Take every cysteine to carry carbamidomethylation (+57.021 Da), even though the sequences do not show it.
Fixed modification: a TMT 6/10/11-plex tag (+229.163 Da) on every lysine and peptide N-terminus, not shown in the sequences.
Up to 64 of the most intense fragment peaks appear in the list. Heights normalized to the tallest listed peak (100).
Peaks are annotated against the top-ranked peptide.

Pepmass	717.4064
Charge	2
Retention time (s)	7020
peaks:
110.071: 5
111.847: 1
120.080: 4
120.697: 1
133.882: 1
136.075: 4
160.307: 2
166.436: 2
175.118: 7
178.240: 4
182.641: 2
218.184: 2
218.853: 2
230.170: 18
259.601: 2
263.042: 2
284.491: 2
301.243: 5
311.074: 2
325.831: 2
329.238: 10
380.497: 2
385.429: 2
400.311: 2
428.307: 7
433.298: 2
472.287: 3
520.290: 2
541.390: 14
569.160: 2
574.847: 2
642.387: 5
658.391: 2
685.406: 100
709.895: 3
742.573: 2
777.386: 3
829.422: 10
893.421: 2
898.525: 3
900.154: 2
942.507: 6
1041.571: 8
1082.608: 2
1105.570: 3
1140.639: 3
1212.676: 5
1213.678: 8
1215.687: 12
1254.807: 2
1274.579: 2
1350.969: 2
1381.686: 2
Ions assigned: y1 +R = 175.118, y7 = 893.421, y9 +VL = 1105.570, b1 +V = 329.238, b2 +V = 428.307, b3 +L = 541.390, b6 +PME = 898.525, y4-CH4SO = 472.287, y7-CH4SO = 829.422, y8-CH4SO = 942.507, y9-CH4SO = 1041.571, b8-CH4SO = 1082.608, a1 = 301.243, a2 = 400.311, precursor-CH4SO++ = 685.406, tag ion = 230.170
Leading candidate: VVLPMEM(ox)TIR [possible]; or VVLPM(ox)EMTIR [possible]
Observed mass: 1432.798 Da

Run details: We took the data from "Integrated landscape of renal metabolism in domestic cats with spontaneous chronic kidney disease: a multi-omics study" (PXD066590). This one is from Felis catus. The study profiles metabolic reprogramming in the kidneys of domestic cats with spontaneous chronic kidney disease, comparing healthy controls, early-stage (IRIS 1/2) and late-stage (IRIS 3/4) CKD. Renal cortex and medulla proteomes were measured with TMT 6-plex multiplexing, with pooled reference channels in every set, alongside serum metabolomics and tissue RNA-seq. Experimental condition: material: kidney medulla. Peptides were produced with trypsin as the protease. Instrument: Orbitrap Fusion Lumos.